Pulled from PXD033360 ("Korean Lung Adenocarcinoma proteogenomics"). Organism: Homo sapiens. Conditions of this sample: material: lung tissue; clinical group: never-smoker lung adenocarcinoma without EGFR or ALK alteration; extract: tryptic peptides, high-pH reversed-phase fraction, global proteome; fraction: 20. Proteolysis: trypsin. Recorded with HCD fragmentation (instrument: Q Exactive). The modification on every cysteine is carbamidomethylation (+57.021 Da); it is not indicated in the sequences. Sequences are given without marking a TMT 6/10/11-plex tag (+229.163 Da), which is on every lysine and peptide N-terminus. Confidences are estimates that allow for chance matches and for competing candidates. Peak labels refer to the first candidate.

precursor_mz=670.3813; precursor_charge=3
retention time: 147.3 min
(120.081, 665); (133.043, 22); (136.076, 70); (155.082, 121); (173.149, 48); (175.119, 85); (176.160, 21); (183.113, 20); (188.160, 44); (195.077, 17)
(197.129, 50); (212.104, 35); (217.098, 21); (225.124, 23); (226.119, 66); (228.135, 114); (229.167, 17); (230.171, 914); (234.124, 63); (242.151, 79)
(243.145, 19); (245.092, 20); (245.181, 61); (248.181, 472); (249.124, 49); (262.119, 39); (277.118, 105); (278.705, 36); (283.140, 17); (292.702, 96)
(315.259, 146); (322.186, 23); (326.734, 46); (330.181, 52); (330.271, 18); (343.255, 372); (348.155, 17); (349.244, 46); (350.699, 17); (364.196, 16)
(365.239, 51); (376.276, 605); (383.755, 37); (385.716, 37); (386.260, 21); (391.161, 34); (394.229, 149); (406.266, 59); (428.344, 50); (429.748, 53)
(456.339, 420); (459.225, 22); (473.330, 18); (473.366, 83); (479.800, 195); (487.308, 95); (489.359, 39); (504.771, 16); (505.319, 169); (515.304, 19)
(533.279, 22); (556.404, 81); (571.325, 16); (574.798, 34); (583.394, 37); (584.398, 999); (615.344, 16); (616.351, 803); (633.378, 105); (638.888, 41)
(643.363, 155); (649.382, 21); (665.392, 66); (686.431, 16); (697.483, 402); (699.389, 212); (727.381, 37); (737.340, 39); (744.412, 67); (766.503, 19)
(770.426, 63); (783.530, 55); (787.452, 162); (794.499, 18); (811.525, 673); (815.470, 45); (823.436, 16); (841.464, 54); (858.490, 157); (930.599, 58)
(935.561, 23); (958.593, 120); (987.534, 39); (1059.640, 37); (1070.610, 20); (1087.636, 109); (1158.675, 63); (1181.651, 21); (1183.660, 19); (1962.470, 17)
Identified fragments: 584.398 is b_3+, 230.171 is cleaved tag, 616.351 is y_3-NH3+, 811.525 is b_5+, 120.081 is imm. F, 376.276 is y_1+, 456.339 is b_2+, 697.483 is b_4+, 343.255 is b_1+, 505.319 is y_2+, 787.452 is y_5-CH4SO+, 858.490 is y_6-CH4SO+, 315.259 is a_1+, 958.593 is b_6+, 228.135 is int(LN), 1087.636 is b_7+, 277.118 is int(FE), 633.378 is y_3+, 487.308 is y_2-H2O+, 556.404 is a_3+, 242.151 is int(LQ), 234.124 is int(NF-CO), 1158.675 is b_8+, 930.599 is a_6+, 783.530 is a_5+, 428.344 is a_2+, 249.124 is int(FE-CO), 987.534 is y_7-CH4SO+, 262.119 is int(NF), 1059.640 is a_7+, 391.161 is int(NFE), 1070.610 is b_7-NH3+, 794.499 is b_5-NH3+, 348.155 is int(FEA)
Suggested sequence: ILQLNFEAAM(ox)QEK
Probability correct: 90%
Modifications: oxidation on M10; Calculated mass: 2008.1069 Da; Mass error: +7.5 ppm; Bonds covered: 11 of 12; Observed mass: 2008.122 Da